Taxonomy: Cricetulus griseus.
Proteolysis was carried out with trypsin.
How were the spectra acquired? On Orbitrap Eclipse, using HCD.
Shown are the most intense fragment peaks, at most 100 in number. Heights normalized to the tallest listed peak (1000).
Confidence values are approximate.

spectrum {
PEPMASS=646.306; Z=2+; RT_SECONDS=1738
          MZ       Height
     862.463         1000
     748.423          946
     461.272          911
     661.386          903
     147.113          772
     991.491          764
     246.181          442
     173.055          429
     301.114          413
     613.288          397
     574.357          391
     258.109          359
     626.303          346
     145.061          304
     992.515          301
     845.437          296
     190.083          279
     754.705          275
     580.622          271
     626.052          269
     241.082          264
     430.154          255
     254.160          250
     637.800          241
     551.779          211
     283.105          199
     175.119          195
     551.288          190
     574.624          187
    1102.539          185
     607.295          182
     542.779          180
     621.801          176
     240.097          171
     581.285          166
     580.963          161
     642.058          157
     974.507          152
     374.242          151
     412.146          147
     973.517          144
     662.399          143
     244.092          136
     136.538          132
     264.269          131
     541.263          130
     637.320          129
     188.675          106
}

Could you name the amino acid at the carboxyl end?
K, lysine.

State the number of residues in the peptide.
A total of 12 residues.

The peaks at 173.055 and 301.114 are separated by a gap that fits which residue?
The distance between the peaks is 128.059, which fits the residue mass of glutamine (Q), 128.059.

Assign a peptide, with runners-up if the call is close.
GDQENSSISQVK
ID confidence: 99%

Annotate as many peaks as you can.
{"a2": 145.061, "y1": 147.113, "b2": 173.055, "internal QE-H2O": 240.097, "internal DQ": 244.092, "y2": 246.181, "internal QE": 258.109, "b3-H2O": 283.105, "b3": 301.114, "y3": 374.242, "b4-H2O": 412.146, "b4": 430.154, "y4": 461.272, "y5": 574.357, "prec-NH3²⁺": 637.800, "y6": 661.386, "y7": 748.423, "y8-NH3": 845.437, "y8": 862.463, "y10-NH3": 1102.539}

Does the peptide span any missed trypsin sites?
It has none.